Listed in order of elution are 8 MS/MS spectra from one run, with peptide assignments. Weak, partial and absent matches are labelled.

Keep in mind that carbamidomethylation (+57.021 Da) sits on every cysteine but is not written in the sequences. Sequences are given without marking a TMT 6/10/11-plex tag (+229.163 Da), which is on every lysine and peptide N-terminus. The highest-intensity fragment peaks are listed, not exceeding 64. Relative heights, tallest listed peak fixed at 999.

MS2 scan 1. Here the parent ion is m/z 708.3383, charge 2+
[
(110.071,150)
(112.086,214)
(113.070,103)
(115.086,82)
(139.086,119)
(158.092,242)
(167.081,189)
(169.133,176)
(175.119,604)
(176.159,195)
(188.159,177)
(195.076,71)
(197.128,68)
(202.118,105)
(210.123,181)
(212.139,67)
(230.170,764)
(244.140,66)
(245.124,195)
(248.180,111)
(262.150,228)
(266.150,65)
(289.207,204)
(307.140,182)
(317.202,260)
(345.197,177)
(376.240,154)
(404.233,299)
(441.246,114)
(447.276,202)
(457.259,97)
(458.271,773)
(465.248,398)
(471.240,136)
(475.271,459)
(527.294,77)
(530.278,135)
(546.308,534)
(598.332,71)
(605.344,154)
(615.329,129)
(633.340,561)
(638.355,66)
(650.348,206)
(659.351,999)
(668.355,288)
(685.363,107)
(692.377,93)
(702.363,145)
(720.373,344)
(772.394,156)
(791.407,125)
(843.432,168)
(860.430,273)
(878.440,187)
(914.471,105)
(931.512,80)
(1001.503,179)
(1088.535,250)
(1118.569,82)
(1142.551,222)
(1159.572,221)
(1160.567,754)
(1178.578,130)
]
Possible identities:
1) SSAASSAS(+79.97)PVSR - 99%
Cleavages seen: 10 of 11
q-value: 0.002
Protein: DNA repair protein XRCC1 (XRCC1, P18887)
Precursor neutral mass: 1414.662 Da
Assigned peaks: 112.086 is R-17 immonium; 158.092 is y1-17; 169.133 is int(PV-28); 175.119 is y1; 197.128 is int(PV); 230.170 is intact tag; 244.140 is y2-18; 245.124 is y2-17; 262.150 is y2; 289.207 is a1; 317.202 is b1; 376.240 is a2; 404.233 is b2; 441.246 is y4-17; 447.276 is a3; 457.259 is b3-18; 458.271 is y4; 475.271 is b3; 527.294 is y5-98; 546.308 is b4; 598.332 is y6-98; 605.344 is a5; 615.329 is b5-18; 633.340 is b5; 659.351 is p-98(2+); 685.363 is y7-98; 692.377 is a6; 702.363 is b6-18; 720.373 is b6; 772.394 is y8-98; 791.407 is b7; 843.432 is y9-98; 860.430 is b8-98; 914.471 is y10-98; 1001.503 is y11-98

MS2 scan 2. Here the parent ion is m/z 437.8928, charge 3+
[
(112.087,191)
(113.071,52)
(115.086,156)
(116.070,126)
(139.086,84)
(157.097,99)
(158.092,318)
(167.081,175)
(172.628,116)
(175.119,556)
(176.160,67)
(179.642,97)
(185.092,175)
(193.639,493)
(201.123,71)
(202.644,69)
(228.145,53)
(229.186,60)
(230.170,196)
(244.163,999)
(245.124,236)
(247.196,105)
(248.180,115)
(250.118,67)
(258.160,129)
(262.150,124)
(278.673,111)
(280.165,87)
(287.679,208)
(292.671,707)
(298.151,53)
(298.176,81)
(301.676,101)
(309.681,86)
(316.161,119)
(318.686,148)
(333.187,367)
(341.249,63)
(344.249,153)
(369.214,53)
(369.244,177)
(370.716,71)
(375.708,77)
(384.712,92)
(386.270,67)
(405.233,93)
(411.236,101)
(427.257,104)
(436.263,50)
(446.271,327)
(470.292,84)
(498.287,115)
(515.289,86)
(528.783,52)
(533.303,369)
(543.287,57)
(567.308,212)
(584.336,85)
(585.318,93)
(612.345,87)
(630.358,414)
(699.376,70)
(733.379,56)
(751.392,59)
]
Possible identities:
1) RES(+79.97)PSLASR - 98%
Cleavages seen: 8 of 8
Protein: Ataxin-2-like protein (ATXN2L, Q8WWM7)
Precursor neutral mass: 1310.657 Da
Assigned peaks: 112.087 is R-17 immonium; 157.097 is int(PS-28); 158.092 is y1-17; 167.081 is int(PS-18); 175.119 is y1; 185.092 is int(PS); 193.639 is b1(2+); 201.123 is int(SL); 230.170 is intact tag; 245.124 is y2-17; 258.160 is b2(2+); 262.150 is y2; 280.165 is int(PSL-18); 292.671 is b3-98(2+); 298.176 is int(PSL); 316.161 is y3-17; 333.187 is y3; 369.214 is int(PSLA); 384.712 is b5-98(2+); 386.270 is b1; 405.233 is p-98(3+); 446.271 is y4; 498.287 is b2-17; 515.289 is y5-18; 533.303 is y5; 584.336 is b3-98; 612.345 is y6-18; 630.358 is y6; 699.376 is y7-98

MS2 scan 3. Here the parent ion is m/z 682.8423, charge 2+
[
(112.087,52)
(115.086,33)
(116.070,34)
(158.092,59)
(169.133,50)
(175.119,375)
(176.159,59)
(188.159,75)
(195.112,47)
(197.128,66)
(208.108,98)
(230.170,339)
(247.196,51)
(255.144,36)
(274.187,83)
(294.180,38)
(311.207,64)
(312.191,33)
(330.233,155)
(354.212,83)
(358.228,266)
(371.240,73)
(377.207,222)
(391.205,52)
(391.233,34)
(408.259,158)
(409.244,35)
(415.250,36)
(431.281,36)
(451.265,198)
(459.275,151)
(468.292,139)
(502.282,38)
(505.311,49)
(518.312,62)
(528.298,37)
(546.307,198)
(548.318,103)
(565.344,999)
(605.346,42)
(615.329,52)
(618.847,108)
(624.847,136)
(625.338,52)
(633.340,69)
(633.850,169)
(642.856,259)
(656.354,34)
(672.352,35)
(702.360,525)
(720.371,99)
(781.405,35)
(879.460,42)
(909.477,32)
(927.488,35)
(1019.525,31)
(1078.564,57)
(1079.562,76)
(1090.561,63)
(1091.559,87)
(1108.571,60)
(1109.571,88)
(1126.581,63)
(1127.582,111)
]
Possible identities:
1) QTSSS(+79.97)PPPVR - 98%
Cleavages seen: 9 of 9
Protein: Serine/arginine repetitive matrix protein 1 (SRRM1, Q8IYB3)
Precursor neutral mass: 1363.670 Da
Assigned peaks: 112.087 is R-17 immonium; 158.092 is y1-17; 169.133 is int(PV-28); 175.119 is y1; 195.112 is int(PP); 197.128 is int(PV); 230.170 is intact tag; 274.187 is y2; 294.180 is int(PPV); 330.233 is a1; 354.212 is y3-17; 358.228 is b1; 371.240 is y3; 391.233 is int(PPPV); 431.281 is a2; 451.265 is y4-17; 459.275 is b2; 468.292 is y4; 518.312 is a3; 528.298 is b3-18; 546.307 is b3; 548.318 is y5-17; 565.344 is y5; 605.346 is a4; 615.329 is b4-18; 633.340 is b4; 633.850 is p-98(2+); 702.360 is b5-98; 909.477 is y9-98

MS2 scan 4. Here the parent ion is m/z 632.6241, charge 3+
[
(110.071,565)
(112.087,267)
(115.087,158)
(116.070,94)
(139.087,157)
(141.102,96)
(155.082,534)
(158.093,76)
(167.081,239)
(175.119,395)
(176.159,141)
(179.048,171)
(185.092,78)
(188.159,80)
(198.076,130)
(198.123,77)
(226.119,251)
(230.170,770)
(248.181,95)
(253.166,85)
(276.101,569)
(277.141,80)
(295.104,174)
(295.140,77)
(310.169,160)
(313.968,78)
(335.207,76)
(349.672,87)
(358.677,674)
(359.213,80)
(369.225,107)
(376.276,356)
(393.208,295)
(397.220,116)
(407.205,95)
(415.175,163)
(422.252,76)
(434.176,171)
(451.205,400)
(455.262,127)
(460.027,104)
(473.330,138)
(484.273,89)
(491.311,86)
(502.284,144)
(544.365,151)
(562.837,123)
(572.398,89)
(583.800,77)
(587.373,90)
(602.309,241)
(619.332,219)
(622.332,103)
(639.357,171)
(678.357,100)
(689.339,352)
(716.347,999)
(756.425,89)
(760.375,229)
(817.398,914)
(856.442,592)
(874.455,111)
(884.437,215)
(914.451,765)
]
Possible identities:
1) GQDWPPGS(+79.97)GSLPCAR as its M+2 isotope - 40%
Precursor neutral mass: 1894.850 Da (M+2 peak)
Assigned peaks: 112.087 is R-17 immonium; 158.093 is y1-17; 175.119 is y1; 230.170 is intact tag; 502.284 is a3; 716.347 is b4; 760.375 is y7

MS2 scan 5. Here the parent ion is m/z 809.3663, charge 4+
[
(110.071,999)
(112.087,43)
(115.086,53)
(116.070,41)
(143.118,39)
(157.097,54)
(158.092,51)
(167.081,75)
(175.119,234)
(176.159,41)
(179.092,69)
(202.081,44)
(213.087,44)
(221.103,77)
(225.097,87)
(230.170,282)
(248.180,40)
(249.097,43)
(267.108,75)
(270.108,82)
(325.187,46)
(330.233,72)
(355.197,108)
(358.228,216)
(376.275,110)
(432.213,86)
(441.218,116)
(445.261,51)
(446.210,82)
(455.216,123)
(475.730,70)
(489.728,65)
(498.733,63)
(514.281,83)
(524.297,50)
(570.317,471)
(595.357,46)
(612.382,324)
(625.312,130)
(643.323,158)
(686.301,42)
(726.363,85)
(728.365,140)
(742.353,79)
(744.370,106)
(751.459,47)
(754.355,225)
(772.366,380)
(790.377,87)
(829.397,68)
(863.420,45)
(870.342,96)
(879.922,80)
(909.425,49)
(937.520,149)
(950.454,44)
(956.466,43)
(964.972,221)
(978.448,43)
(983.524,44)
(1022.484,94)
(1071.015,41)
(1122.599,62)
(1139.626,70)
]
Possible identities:
1) QSSEEHS(+79.97)PN(+0.98)GLTSDNSDGQGERPLNLR - 50%
2) QSS(+79.97)EEHSPNGLTSDNSDGQGERPLNLR as its M+1 isotope - 35%
Protein: NGFI-A-binding protein 1 (NAB1, Q13506)
Precursor neutral mass: 3233.436 Da
Assigned peaks for the first candidate: 110.071 is H immonium; 112.087 is R-17 immonium; 158.092 is y1-17; 175.119 is y1; 202.081 is int(NS); 213.087 is int(PN(+0.98)); 230.170 is intact tag; 249.097 is int(EH-18); 267.108 is int(EH); 270.108 is int(PN(+0.98)G); 325.187 is int(PLN); 330.233 is a1; 358.228 is b1; 445.261 is b2; 455.216 is b6-18(2+); 498.733 is b7-98(2+); 514.281 is b3-18; 570.317 is y10(2+); 595.357 is y5-17; 612.382 is y5; 643.323 is b4-18; 728.365 is y13(2+); 751.459 is y6-17; 772.366 is b5-18; 790.377 is b5; 829.397 is y15(2+); 879.922 is y16(2+); 909.425 is b6-18; 937.520 is y8-17; 956.466 is y18-17(2+); 964.972 is y18(2+); 1022.484 is y19(2+); 1071.015 is y20(2+); 1122.599 is y10-17; 1139.626 is y10

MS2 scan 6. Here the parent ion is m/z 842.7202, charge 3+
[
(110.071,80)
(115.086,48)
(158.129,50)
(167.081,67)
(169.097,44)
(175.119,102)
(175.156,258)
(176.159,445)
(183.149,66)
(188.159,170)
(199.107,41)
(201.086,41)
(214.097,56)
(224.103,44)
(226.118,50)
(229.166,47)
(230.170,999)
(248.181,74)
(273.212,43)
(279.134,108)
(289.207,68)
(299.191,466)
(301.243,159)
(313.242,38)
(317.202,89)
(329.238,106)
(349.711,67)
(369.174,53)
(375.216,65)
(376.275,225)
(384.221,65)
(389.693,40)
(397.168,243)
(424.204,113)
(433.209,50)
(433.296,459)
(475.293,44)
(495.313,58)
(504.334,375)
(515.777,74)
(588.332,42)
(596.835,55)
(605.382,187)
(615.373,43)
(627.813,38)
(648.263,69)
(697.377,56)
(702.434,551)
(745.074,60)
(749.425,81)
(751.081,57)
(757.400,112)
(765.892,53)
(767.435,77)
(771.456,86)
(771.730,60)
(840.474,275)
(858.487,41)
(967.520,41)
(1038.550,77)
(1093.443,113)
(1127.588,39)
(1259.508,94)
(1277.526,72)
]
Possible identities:
1) S(+79.97)PQRSPLQS(+79.97)AESS(+79.97)PTAGK - 40%
2) S(+79.97)PQRSPLQSAES(+79.97)S(+79.97)PTAGK - 35%
3) SPQRS(+79.97)PLQS(+79.97)AESS(+79.97)PTAGK - 10%
4) SPQRS(+79.97)PLQSAES(+79.97)S(+79.97)PTAGK - 10%
Same sequence; the site is what is uncertain.
Protein: Testis-expressed protein 2 (TEX2, Q8IWB9)
Precursor neutral mass: 2525.139 Da
Assigned peaks for the first candidate: 230.170 is intact tag; 369.174 is a1; 376.275 is y1; 384.221 is b5-98(2+); 389.693 is b4(2+); 397.168 is b1; 424.204 is b5-18(2+); 433.209 is b5(2+); 433.296 is y2; 504.334 is y3; 605.382 is y4; 702.434 is y5; 767.435 is b5-98; 771.456 is y6-98; 858.487 is y7-98

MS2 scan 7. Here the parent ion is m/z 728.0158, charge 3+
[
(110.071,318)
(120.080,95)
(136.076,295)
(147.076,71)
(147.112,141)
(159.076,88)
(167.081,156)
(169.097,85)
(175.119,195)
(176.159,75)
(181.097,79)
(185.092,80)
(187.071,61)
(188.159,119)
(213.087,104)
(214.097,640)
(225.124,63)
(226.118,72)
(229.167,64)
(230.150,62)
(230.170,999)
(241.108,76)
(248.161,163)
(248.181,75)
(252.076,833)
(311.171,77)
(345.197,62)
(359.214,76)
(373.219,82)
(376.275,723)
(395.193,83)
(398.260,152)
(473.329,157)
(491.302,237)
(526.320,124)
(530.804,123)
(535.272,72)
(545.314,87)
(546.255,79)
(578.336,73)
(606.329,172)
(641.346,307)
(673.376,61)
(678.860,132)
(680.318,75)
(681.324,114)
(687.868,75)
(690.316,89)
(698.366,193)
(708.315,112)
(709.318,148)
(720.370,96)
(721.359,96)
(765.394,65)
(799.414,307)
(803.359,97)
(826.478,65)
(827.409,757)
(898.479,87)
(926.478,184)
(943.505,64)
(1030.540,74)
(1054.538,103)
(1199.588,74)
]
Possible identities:
1) PAQDGEVQLS(+79.97)QNDDK - 99%
Cleavages seen: 11 of 14
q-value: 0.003
Protein: TP53-binding protein 1 (TP53BP1, Q12888)
Precursor neutral mass: 2181.026 Da
Assigned peaks: 230.170 is intact tag; 376.275 is y1; 398.260 is b2; 491.302 is y2; 526.320 is b3; 606.329 is y3; 641.346 is b4; 698.366 is b5; 720.370 is y4; 799.414 is a6; 827.409 is b6; 898.479 is a7; 926.478 is b7; 1030.540 is y7-98; 1054.538 is b8

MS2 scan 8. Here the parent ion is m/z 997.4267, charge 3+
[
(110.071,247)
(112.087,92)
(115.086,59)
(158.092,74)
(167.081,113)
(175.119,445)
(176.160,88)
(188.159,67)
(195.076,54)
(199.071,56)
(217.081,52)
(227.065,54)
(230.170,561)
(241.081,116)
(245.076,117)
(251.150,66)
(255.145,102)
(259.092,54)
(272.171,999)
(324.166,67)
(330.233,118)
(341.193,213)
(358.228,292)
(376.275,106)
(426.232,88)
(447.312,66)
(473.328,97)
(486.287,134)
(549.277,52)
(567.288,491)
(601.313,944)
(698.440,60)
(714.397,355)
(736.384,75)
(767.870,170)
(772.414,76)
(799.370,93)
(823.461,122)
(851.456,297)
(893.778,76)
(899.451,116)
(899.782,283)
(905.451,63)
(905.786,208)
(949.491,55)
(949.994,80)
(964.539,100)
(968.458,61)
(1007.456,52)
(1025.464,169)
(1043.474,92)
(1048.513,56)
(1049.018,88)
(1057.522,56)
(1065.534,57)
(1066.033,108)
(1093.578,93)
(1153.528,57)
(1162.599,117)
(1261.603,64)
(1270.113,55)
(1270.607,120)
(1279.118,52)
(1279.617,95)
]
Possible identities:
1) QQDLHLES(+79.97)PQRQPEYS(+79.97)PES(+79.97)PR - 75%
2) QQDLHLES(+79.97)PQRQPEY(+79.97)SPES(+79.97)PR - 20%
Same sequence; the site is what is uncertain.
Protein: Coiled-coil domain-containing protein 86 (CCDC86, Q9H6F5)
Precursor neutral mass: 2989.258 Da
Assigned peaks for the first candidate: 110.071 is H immonium; 112.087 is R-17 immonium; 158.092 is y1-17; 175.119 is y1; 230.170 is intact tag; 251.150 is int(LH); 255.145 is y2-17; 272.171 is y2; 330.233 is a1; 341.193 is y3-98; 358.228 is b1; 426.232 is b5(2+); 486.287 is b2; 567.288 is y5-98; 601.313 is b3; 714.397 is b4; 772.414 is b11-98(2+); 823.461 is a5; 851.456 is b5; 949.491 is b14-98(2+); 949.994 is b14-98(2+)+i; 964.539 is b6; 1093.578 is b7; 1162.599 is b8-98

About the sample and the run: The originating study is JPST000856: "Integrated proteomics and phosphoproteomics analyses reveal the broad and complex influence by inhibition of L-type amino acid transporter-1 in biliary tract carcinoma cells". Species: Homo sapiens. The sample: strain: KKU-100; material: biliary tract cancer cells; extract: IMAC phosphopeptide enrichment. Digestion enzyme: trypsin. Which instrument? Q Exactive.